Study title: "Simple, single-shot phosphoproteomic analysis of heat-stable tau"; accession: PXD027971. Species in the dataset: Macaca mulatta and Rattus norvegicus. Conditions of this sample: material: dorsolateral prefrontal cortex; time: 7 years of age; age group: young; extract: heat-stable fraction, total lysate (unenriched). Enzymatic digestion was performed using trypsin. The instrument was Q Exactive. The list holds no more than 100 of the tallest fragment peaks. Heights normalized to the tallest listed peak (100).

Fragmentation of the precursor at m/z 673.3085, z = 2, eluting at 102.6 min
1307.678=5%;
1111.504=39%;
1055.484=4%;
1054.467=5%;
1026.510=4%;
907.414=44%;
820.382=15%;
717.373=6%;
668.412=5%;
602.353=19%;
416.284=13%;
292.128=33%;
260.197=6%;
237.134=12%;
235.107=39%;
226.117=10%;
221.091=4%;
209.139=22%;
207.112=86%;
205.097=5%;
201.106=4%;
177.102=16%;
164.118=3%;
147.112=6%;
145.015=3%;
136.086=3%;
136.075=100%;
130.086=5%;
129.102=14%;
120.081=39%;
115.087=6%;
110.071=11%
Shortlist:
* AYGFSCDGEGVLK (very strong, 99%)
Calculated monoisotopic mass: 1344.6020 Da
Explained intensity: 83%
Bonds covered: 9 of 12
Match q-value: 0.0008
Precursor neutral mass: 1344.602 Da
Fragment ions: 120.08 = immonium F; 129.10 = y_1-H2O; 130.09 = y_1-NH3; 136.08 = immonium Y; 147.11 = y_1; 177.10 = int GF-CO; 205.10 = int GF; 207.11 = a_2; 221.09 = int YG; 235.11 = b_2; 260.20 = y_2; 292.13 = b_3; 416.28 = y_4; 602.35 = y_6; 717.37 = y_7; 820.38 = y_8; 907.41 = y_9; 1111.50 = y_11